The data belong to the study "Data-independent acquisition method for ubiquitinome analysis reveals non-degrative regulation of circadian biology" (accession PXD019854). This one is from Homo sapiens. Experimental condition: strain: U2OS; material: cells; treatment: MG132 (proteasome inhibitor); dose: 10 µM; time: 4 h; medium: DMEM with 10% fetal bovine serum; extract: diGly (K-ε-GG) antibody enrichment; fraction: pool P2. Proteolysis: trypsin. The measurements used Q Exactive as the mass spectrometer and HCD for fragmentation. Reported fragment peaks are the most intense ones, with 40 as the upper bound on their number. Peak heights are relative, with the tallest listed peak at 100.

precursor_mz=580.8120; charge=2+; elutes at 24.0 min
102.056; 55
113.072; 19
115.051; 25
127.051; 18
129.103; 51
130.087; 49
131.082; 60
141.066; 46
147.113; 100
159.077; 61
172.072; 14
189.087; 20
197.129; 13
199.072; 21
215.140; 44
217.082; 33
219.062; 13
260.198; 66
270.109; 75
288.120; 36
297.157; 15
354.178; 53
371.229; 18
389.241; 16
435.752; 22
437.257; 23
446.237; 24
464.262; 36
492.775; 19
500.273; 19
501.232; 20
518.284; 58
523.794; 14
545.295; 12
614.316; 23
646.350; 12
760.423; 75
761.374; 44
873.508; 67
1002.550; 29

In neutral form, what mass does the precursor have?
1159.609 Da, which is the difference m/z − 1.00728 multiplied by 2.

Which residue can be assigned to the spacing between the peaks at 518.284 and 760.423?
Gap 242.139: lysine (K) with a diglycine remnant of ubiquitin, residue mass 242.138.

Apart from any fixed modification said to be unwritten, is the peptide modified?
Yep: a diglycine remnant of ubiquitin on K5.

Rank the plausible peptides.
ASELK[+114.0429]EEIK 99%

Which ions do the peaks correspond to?
102.06,imm E
129.10,y1-H2O
130.09,y1-NH3
131.08,a2
141.07,b2-H2O
147.11,y1
159.08,b2
189.09,int(SE-CO)
199.07,int(SE-H2O)
217.08,int(SE)
260.20,y2
270.11,b3-H2O
288.12,b3
371.23,y3-H2O
389.24,y3
437.26,y6(2+)
492.78,y7-H2O(2+)
500.27,y4-H2O
501.23,int(K[+114.0429]EE)
518.28,y4
545.30,y8(2+)
614.32,int(ELK[+114.0429]E)
760.42,y5
873.51,y6
1002.55,y7